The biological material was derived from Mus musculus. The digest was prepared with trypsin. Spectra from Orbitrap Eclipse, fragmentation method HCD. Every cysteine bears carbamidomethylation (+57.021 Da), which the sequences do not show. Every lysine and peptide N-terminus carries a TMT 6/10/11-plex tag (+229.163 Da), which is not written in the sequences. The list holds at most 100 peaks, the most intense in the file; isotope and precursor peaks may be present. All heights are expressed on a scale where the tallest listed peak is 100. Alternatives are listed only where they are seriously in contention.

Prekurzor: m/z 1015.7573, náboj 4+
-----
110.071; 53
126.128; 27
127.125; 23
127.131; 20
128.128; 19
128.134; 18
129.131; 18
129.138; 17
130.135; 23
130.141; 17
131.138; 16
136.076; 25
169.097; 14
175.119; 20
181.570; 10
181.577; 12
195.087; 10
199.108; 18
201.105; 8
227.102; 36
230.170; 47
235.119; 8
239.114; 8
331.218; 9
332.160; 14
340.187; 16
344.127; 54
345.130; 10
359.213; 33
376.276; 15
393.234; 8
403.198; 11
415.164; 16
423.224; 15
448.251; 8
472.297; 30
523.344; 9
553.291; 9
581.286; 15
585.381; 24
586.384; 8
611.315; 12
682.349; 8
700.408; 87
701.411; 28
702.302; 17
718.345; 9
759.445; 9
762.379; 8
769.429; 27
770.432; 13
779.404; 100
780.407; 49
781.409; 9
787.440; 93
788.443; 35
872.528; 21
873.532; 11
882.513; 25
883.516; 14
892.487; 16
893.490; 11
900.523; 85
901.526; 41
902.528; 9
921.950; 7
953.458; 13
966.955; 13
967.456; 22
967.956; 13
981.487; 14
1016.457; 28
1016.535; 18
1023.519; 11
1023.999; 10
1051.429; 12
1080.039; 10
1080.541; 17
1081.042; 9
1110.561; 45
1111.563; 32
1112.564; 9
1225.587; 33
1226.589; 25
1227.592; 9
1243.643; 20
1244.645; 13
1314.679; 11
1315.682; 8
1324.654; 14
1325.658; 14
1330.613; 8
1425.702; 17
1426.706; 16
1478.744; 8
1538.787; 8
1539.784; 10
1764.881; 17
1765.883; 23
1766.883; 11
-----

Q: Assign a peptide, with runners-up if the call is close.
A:
* ELLDSLPMDAYTHGCILHPELTVDSMIPAYATTR, probability 99%

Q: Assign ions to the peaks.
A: y7 at 779.404 | b5 at 787.440 | b4 at 700.408 | b6 at 900.523 | int. PMD at 344.127 | immonium H at 110.071 | y7+i at 780.407 | cleaved tag at 230.170 | y10 at 1110.561 | b6+i at 901.526 | int. PE at 227.102 | b5+i at 788.443 | y11 at 1225.587 | b1 at 359.213 | y10+i at 1111.563 | b2 at 472.297 | b4+i at 701.411 | b5-H2O at 769.429 | reporter at 126.128 | immonium Y at 136.076 | b6-H2O at 882.513 | y11+i at 1226.589 | b3 at 585.381 | y16+i at 1765.883 | reporter at 130.135 | reporter at 127.125 | b15²⁺+i at 967.456 | a6 at 872.528 | reporter at 127.131 | b9 at 1243.643 | y1 at 175.119 | reporter at 128.128 | reporter at 128.134 | reporter at 129.131 | int. PE-CO at 199.108 | reporter at 130.141 | y16 at 1764.881 | b17²⁺+i at 1080.541 | y13 at 1425.702 | reporter at 129.138 | int. PMDA at 415.164 | reporter at 131.138 | y13+i at 1426.706 | int. PEL at 340.187 | y8 at 892.487 | int. PAY at 332.160 | y12+i at 1325.658 | y12 at 1324.654 | b6-H2O+i at 883.516 | int. PA at 169.097 | b15²⁺+2i at 967.956 | b15²⁺ at 966.955 | b5-H2O+i at 770.432 | b9+i at 1244.645 | y5 at 611.315 | y8+i at 893.490 | y9 at 1023.519 | y16+2i at 1766.883 | b10 at 1314.679 | int. PAYA at 403.198 | a6+i at 873.532 | b17²⁺ at 1080.039 | int. HG at 195.087 | int. PMD+i at 345.130 | y14+i at 1539.784 | a5 at 759.445 | b6+2i at 902.528 | b17²⁺+2i at 1081.042 | y11+2i at 1227.592 | y10+2i at 1112.564 | y7+2i at 781.409 | a1 at 331.218 | y4 at 448.251 | y6 at 682.349 | int. TH at 239.114 | y7-NH3 at 762.379 | b10+i at 1315.682 | y14 at 1538.787 | int. HP at 235.119 | b3+i at 586.384

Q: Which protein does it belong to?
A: Ganglioside-induced differentiation-associated protein 1 (Gdap1, O88741), residues 126 to 159.

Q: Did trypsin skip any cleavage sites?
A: The peptide contains none.

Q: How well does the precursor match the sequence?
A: Referenced to the computed m/z of 1015.7571, the error is +0.2 ppm.